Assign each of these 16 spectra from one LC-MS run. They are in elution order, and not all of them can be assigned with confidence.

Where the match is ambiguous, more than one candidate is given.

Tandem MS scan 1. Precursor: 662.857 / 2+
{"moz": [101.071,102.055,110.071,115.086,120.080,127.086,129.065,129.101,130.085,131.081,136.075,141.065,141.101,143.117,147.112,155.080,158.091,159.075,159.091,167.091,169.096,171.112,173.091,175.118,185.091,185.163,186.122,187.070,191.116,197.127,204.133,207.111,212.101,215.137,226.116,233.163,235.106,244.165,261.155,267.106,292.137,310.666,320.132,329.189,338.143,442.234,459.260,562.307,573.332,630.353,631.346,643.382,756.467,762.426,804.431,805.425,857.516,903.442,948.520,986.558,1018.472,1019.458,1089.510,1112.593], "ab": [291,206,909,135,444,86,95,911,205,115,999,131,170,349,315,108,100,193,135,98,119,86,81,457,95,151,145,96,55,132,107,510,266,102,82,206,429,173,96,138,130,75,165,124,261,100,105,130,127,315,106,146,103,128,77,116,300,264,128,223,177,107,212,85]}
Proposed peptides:
1. EAHETLAIAVNR selected as M+1 (0.99)
Taxon: Phaeodactylum tricornutum; Neutral mass: 1323.699 Da (M+1 peak)
Fragment assignments: 102.055 (a1) | 110.071 (Imm-H) | 158.091 (y1-NH3) | 173.091 (a2) | 175.118 (y1) | 320.132 (b3-H2O) | 338.143 (b3) | 442.234 (y4-NH3) | 459.260 (y4) | 562.307 (y10++) | 643.382 (y6) | 756.467 (y7) | 857.516 (y8) | 986.558 (y9)

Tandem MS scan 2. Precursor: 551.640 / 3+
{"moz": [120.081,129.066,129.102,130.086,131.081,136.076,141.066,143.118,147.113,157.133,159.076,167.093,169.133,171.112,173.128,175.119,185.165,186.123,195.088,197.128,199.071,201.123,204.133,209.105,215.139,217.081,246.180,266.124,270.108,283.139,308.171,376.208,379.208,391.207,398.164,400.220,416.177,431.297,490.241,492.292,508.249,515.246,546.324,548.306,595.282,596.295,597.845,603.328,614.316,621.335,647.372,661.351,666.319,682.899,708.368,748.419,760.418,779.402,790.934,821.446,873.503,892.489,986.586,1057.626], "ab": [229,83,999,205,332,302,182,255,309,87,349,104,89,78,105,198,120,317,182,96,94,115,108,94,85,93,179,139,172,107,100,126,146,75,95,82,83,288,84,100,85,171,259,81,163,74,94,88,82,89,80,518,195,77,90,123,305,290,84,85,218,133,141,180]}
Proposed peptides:
1. ASELGHALLVDDGKVK selected as M+1 (0.99)
Neutral mass: 1651.898 Da (M+1 peak)
Fragment assignments: 129.102 (y1-H2O) | 130.086 (y1-NH3) | 131.081 (a2) | 141.066 (b2-H2O) | 143.118 (internal LG-CO) | 147.113 (y1) | 159.076 (b2) | 167.093 (internal GH-CO) | 171.112 (internal LG) | 186.123 (internal GK) | 195.088 (internal GH) | 199.071 (internal SE-H2O) | 209.105 (internal HA) | 217.081 (internal SE) | 246.180 (y2) | 266.124 (internal GHA) | 270.108 (b3-H2O) | 308.171 (internal LGH) | 379.208 (internal LGHA) | 400.220 (internal DGKV) | 416.177 (internal DDGK) | 431.297 (y4) | 546.324 (y5) | 595.282 (b6) | 597.845 (y11++) | 661.351 (y6) | 666.319 (b7) | 682.899 (y13++) | 760.418 (y7) | 779.402 (b8) | 790.934 (y15++) | 873.503 (y8) | 892.489 (b9) | 986.586 (y9) | 1057.626 (y10)

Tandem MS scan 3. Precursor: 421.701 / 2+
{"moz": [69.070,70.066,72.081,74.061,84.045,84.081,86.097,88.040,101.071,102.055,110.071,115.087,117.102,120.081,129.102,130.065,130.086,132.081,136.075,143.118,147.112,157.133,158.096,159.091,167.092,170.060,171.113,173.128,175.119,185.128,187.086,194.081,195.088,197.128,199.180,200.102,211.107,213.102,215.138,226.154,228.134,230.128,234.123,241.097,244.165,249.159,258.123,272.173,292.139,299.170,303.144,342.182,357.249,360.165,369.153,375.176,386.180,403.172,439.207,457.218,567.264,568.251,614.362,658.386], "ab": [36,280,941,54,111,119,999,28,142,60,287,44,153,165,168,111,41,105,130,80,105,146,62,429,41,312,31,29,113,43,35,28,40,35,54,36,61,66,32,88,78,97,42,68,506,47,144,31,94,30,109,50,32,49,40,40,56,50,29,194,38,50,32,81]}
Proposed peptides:
1. WAQPGHF (0.45)
Neutral mass: 841.387 Da
Fragment assignments: 70.066 (Imm-P) | 84.045 (Imm-Q-NH3) | 101.071 (Imm-Q) | 110.071 (Imm-H) | 120.081 (Imm-F) | 159.091 (Imm-W) | 230.128 (a2) | 258.123 (b2) | 292.139 (internal PGH) | 303.144 (y2) | 360.165 (y3) | 369.153 (b3-NH3) | 386.180 (b3) | 439.207 (y4-H2O) | 457.218 (y4) | 568.251 (y5-NH3)

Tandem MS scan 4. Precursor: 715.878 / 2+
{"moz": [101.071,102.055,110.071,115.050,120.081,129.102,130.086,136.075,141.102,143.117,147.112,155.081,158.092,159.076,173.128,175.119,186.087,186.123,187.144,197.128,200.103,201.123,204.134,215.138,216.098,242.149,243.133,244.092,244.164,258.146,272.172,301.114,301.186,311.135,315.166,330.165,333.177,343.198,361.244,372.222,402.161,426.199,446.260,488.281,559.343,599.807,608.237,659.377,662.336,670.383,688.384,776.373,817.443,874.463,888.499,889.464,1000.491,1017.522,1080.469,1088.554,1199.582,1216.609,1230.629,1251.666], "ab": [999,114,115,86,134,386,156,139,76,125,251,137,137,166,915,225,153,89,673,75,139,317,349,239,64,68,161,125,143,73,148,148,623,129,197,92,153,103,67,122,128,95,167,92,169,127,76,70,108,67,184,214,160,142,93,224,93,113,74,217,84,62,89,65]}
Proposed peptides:
1. TLQAQLNDE[Carbamidomethyl]TLK (0.40)
2. TLQAQLND[Carbamidomethyl]ETLK (0.35)
The doubt is over which residue is modified.
Neutral mass: 1429.741 Da
Fragment assignments for the first candidate: 101.071 (Imm-Q) | 129.102 (y1-H2O) | 130.086 (y1-NH3) | 147.112 (y1) | 187.144 (a2) | 197.128 (b2-H2O) | 215.138 (b2) | 343.198 (b3) | 361.244 (y3) | 599.807 (y10-H2O++) | 662.336 (y5) | 776.373 (y6) | 889.464 (y7) | 1000.491 (y8-NH3) | 1017.522 (y8) | 1088.554 (y9) | 1199.582 (y10-NH3) | 1216.609 (y10)

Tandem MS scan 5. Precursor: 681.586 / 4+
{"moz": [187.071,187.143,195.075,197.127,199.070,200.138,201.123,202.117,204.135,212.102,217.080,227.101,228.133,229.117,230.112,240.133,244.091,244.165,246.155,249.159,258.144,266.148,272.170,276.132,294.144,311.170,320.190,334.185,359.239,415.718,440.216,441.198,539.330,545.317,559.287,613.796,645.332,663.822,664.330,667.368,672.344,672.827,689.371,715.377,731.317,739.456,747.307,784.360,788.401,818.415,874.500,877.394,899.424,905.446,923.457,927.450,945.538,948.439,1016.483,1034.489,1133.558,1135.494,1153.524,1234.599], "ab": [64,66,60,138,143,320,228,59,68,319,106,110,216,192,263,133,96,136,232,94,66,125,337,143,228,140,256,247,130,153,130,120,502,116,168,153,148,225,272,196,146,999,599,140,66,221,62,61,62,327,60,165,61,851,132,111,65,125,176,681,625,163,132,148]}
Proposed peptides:
1. YRPIHYYTLDEDEC[Carbamidomethyl]KTVPPVAR selected as M+1 (0.45)
Neutral mass: 2722.315 Da (M+1 peak)
Fragment assignments: 246.155 (y2) | 334.185 (b5++) | 415.718 (b6++) | 539.330 (y5) | 667.368 (b5) | 739.456 (y7)

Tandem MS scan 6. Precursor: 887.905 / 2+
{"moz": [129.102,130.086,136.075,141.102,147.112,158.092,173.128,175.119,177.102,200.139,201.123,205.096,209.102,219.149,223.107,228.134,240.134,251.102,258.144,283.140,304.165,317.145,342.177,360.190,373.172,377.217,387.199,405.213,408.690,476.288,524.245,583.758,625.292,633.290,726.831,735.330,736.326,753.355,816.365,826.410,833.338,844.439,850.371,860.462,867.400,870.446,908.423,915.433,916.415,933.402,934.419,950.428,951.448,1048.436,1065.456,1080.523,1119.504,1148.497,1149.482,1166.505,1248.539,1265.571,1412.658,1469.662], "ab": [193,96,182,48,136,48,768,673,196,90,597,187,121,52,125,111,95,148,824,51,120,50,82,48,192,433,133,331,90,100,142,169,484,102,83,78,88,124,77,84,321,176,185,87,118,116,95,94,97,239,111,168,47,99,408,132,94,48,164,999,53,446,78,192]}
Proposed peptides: not identified
Neutral mass: 1773.795 Da

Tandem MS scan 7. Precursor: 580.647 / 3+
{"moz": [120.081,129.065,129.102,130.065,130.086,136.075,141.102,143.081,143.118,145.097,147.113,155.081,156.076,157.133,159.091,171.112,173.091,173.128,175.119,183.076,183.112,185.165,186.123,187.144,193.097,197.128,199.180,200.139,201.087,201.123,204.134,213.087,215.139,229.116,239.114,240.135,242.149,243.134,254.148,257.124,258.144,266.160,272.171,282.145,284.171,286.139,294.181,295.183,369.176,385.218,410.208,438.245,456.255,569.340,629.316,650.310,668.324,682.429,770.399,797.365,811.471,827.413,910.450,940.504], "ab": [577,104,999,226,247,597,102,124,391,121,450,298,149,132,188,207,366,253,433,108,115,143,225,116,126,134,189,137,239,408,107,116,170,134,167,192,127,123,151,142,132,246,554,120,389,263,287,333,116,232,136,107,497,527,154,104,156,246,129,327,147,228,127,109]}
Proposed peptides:
1. EAVEKEELELLATHK selected as M+1 (0.99)
Taxon: Phaeodactylum tricornutum; Neutral mass: 1738.919 Da (M+1 peak)
Fragment assignments: 129.102 (y1-H2O) | 130.086 (y1-NH3) | 147.113 (y1) | 173.091 (a2) | 183.076 (b2-H2O) | 201.087 (b2) | 266.160 (y2-H2O) | 282.145 (b3-H2O) | 284.171 (y2) | 385.218 (y3) | 438.245 (y4-H2O) | 456.255 (y4) | 569.340 (y5) | 668.324 (b6-H2O) | 682.429 (y6) | 797.365 (b7-H2O) | 811.471 (y7) | 910.450 (b8-H2O)

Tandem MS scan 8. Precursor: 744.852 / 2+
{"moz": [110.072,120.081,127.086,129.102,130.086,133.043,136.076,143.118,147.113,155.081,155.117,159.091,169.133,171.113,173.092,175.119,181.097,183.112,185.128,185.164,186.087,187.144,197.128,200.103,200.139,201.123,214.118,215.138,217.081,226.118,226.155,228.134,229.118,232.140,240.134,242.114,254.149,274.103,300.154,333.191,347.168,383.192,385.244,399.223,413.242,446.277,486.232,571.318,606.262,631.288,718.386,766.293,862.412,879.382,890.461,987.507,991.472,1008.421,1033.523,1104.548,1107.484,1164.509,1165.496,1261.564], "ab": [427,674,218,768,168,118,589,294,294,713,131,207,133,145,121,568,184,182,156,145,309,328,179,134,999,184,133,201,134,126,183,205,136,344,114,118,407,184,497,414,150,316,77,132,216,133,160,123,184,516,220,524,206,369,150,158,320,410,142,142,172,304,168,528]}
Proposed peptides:
1. NLPGVELC[Carbamidomethyl]C[Carbamidomethyl]VD[Carbamidomethyl]R (0.75)
Neutral mass: 1487.689 Da
Fragment assignments: 133.043 (Imm-C(cam)) | 175.119 (y1) | 200.139 (a2) | 228.134 (b2) | 254.149 (internal PGV) | 347.168 (y2) | 383.192 (internal PGVE) | 399.223 (internal GVEL) | 606.262 (y4) | 631.288 (y10++) | 766.293 (y5) | 879.382 (y6) | 1008.421 (y7) | 1107.484 (y8) | 1164.509 (y9) | 1261.564 (y10)

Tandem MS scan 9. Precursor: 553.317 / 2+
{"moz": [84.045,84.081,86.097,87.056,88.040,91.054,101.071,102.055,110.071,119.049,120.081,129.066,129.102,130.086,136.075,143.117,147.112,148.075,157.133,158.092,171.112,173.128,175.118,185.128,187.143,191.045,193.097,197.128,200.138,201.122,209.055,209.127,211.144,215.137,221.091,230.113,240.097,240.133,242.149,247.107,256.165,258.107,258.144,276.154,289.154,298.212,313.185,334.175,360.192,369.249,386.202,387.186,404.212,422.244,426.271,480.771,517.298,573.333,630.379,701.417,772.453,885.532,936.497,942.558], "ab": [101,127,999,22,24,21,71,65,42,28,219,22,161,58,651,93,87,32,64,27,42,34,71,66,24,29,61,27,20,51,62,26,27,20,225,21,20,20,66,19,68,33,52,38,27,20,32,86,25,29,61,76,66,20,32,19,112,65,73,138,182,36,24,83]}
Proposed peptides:
1. YGLAALLQEK (0.99)
Taxon: Phaeodactylum tricornutum; Neutral mass: 1104.619 Da
Fragment assignments: 84.045 (Imm-E-H2O) | 84.081 (Imm-K-NH3) | 86.097 (Imm-L/I) | 101.071 (Imm-Q) | 102.055 (Imm-E) | 129.102 (y1-H2O) | 130.086 (y1-NH3) | 136.075 (Imm-Y) | 143.117 (internal GL-CO) | 147.112 (y1) | 157.133 (internal LA-CO) | 171.112 (internal GL) | 185.128 (internal LA) | 193.097 (a2) | 221.091 (b2) | 230.113 (internal QE-CO) | 240.097 (internal QE-H2O) | 242.149 (internal LQ) | 256.165 (internal LAA) | 258.107 (internal QE) | 258.144 (y2-H2O) | 276.154 (y2) | 298.212 (internal ALL) | 313.185 (internal GLAA) | 334.175 (b3) | 369.249 (internal LAAL) | 386.202 (y3-H2O) | 387.186 (y3-NH3) | 404.212 (y3) | 426.271 (internal ALLQ) | 517.298 (y4) | 630.379 (y5) | 701.417 (y6) | 772.453 (y7) | 885.532 (y8) | 942.558 (y9)

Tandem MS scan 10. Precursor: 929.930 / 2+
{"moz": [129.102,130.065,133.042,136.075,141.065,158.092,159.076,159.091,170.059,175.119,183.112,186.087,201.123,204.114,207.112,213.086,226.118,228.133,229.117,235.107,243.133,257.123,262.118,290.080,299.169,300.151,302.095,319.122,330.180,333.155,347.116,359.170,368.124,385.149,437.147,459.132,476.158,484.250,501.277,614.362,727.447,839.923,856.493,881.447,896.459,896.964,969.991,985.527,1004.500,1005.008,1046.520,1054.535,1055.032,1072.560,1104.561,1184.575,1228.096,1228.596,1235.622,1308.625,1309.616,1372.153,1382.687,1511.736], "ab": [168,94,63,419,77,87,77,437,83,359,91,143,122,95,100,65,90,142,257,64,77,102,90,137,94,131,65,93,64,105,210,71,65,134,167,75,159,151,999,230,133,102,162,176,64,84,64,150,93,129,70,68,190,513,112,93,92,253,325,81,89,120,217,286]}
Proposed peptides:
1. WC[Carbamidomethyl]EFYSEELLPQTR selected as M+1 (0.99)
Taxon: Phaeodactylum tricornutum; Neutral mass: 1857.845 Da (M+1 peak)
Fragment assignments: 133.042 (Imm-C(cam)) | 136.075 (Imm-Y) | 158.092 (y1-NH3) | 159.091 (Imm-W) | 175.119 (y1) | 226.118 (internal PQ) | 243.133 (internal EL) | 290.080 (internal C[Carbamidomethyl]E) | 319.122 (a2) | 347.116 (b2) | 437.147 (internal C[Carbamidomethyl]EF) | 476.158 (b3) | 484.250 (y4-NH3) | 501.277 (y4) | 614.362 (y5) | 727.447 (y6) | 856.493 (y7) | 985.527 (y8) | 1072.560 (y9) | 1235.622 (y10) | 1382.687 (y11) | 1511.736 (y12)

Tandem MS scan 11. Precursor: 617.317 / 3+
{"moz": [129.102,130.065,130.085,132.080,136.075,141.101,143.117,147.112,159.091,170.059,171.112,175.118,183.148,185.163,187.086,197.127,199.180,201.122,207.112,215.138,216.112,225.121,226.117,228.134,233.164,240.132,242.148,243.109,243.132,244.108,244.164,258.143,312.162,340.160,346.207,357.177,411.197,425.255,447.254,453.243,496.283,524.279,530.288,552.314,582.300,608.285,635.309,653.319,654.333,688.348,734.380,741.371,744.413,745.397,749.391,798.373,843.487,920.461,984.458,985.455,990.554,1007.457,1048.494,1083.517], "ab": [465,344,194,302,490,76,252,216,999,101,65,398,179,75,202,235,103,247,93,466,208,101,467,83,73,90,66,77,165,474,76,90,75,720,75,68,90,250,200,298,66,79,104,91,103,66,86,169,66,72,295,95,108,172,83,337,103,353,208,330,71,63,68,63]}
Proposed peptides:
1. ELAPQNIVWGFM[Oxidation]TAQK selected as M+1 (0.99)
Taxon: Phaeodactylum tricornutum; Neutral mass: 1848.929 Da (M+1 peak)
Fragment assignments: 129.102 (y1-H2O) | 130.085 (y1-NH3) | 147.112 (y1) | 159.091 (Imm-W) | 215.138 (a2) | 225.121 (b2-H2O) | 243.132 (b2) | 258.143 (y2-NH3) | 340.160 (internal PQN) | 346.207 (y3) | 411.197 (internal APQN) | 447.254 (y4) | 453.243 (internal PQNI) | 530.288 (y5-CH4SO) | 552.314 (internal PQNIV) | 635.309 (b6-H2O) | 653.319 (b6) | 734.380 (y7-CH4SO) | 741.371 (y6) | 749.391 (b7-NH3) | 798.373 (y7) | 920.461 (y8-CH4SO) | 984.458 (y8) | 985.455 (y8 isotope) | 1083.517 (y9)

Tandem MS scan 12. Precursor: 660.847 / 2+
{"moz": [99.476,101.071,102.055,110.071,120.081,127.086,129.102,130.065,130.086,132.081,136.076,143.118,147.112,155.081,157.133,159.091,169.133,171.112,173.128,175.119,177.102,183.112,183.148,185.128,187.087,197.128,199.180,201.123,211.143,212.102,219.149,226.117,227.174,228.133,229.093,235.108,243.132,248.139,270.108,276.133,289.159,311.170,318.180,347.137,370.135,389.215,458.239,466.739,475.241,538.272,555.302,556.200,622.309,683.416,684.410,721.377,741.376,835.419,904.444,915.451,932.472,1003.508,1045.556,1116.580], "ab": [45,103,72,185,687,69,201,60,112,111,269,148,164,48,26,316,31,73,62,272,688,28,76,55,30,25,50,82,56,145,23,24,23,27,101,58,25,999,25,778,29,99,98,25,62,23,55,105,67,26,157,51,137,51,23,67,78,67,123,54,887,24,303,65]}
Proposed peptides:
1. [Carbamidomethyl]-FALPNVFWNR (0.70)
Neutral mass: 1319.679 Da
Fragment assignments: 120.081 (Imm-F) | 157.133 (internal AL-CO) | 159.091 (Imm-W) | 175.119 (y1) | 177.102 (a1) | 183.148 (internal LP-CO) | 185.128 (internal AL) | 211.143 (internal LP) | 212.102 (internal PN) | 248.139 (a2) | 276.133 (b2) | 289.159 (y2) | 311.170 (internal PNV) | 389.215 (b3) | 458.239 (internal PNVF) | 466.739 (y7++) | 475.241 (y3) | 622.309 (y4) | 721.377 (y5) | 835.419 (y6) | 915.451 (y7-NH3) | 932.472 (y7) | 1045.556 (y8)

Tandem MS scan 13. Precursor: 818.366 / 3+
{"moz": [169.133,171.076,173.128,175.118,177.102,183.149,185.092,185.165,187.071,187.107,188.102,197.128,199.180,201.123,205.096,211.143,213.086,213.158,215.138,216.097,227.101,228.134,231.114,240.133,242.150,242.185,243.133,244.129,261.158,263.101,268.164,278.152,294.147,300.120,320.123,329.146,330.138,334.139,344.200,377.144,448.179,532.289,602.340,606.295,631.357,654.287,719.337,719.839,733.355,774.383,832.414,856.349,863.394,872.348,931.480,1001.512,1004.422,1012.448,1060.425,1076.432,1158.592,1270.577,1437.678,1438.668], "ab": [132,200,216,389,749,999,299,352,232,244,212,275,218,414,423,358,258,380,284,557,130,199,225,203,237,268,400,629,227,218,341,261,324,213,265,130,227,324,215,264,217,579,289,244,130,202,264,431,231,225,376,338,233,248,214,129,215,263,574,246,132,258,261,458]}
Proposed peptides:
1. NTGGYVGDVGFDPLGFSDNFDMK selected as M+1 (0.90)
Taxon: Phaeodactylum tricornutum; Neutral mass: 2452.076 Da (M+1 peak)
Fragment assignments: 188.102 (a2) | 216.097 (b2) | 278.152 (y2) | 330.138 (b4) | 654.287 (y5) | 856.349 (y7) | 863.394 (b9) | 1060.425 (y9) | 1270.577 (y11)

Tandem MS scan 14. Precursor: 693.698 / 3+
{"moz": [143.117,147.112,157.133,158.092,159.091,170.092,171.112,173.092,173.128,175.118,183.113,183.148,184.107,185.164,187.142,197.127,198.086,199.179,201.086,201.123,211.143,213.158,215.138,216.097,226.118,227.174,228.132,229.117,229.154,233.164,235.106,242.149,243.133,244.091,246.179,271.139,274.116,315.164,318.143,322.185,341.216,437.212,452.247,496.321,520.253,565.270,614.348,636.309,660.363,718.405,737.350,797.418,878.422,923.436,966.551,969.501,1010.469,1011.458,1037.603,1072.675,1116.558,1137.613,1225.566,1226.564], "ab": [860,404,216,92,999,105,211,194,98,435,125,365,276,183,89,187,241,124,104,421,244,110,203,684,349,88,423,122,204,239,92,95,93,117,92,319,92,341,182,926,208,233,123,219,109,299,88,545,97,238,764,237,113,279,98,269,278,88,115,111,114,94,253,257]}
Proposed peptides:
1. GIGSVLNLVSGASWTAQDFR selected as M+1 (0.99)
Taxon: Phaeodactylum tricornutum; Neutral mass: 2078.072 Da (M+1 peak)
Fragment assignments: 143.117 (a2) | 158.092 (y1-NH3) | 159.091 (Imm-W) | 171.112 (b2) | 173.092 (internal TA) | 175.118 (y1) | 185.164 (internal VL-CO) | 198.086 (internal SGA-H2O) | 213.158 (internal VL) | 216.097 (internal SGA) | 228.132 (b3) | 244.091 (internal QD) | 274.116 (internal SW) | 315.164 (b4) | 322.185 (y2) | 341.216 (internal LNL) | 437.212 (y3) | 565.270 (y4) | 636.309 (y5) | 737.350 (y6) | 923.436 (y7) | 1010.469 (y8) | 1137.613 (b13-H2O) | 1225.566 (y11) | 1226.564 (y11 isotope)

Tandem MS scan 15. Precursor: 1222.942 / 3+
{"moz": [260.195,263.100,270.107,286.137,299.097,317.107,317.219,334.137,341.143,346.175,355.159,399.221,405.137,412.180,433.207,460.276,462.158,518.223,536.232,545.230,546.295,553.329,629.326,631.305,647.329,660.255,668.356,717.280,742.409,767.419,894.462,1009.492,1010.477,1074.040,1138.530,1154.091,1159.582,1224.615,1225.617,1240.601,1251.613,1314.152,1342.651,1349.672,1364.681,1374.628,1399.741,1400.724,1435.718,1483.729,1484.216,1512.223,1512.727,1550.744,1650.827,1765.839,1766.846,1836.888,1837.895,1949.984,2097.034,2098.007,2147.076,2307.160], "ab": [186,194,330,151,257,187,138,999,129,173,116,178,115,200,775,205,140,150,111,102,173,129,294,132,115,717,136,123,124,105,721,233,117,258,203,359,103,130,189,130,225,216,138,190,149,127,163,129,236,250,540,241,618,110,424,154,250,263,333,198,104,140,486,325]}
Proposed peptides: no confident match
Neutral mass: 3665.804 Da

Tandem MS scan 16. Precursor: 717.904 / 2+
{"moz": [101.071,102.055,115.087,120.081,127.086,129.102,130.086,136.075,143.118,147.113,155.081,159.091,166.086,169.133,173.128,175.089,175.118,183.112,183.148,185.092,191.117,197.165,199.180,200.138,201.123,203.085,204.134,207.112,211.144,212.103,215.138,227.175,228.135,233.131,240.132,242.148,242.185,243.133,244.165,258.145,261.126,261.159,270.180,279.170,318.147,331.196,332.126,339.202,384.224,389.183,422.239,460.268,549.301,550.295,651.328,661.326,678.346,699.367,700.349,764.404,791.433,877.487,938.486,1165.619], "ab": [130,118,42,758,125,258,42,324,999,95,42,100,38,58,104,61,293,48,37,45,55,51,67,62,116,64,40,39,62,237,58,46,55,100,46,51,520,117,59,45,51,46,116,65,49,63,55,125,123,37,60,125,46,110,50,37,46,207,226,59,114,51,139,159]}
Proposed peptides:
1. [Carbamidomethyl]-LVNLFELFASPK (0.70)
Neutral mass: 1433.793 Da
Fragment assignments: 102.055 (Imm-E) | 120.081 (Imm-F) | 129.102 (y1-H2O) | 130.086 (y1-NH3) | 143.118 (a1) | 147.113 (y1) | 185.092 (internal SP) | 200.138 (internal NL-CO) | 215.138 (internal EL-CO) | 228.135 (internal NL) | 242.185 (a2) | 243.133 (internal EL) | 244.165 (y2) | 261.159 (internal LF) | 270.180 (b2) | 331.196 (y3) | 384.224 (b3) | 549.301 (y5) | 791.433 (y7) | 938.486 (y8) | 1165.619 (y10)

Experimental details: The origin of the sample is Phaeodactylum tricornutum. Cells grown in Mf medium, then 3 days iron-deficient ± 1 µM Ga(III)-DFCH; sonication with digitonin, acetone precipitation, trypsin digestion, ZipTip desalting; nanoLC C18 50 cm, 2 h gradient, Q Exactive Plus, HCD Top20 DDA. The sample: material: cells. The digest was prepared with trypsin. Source instrument: Q Exactive Plus.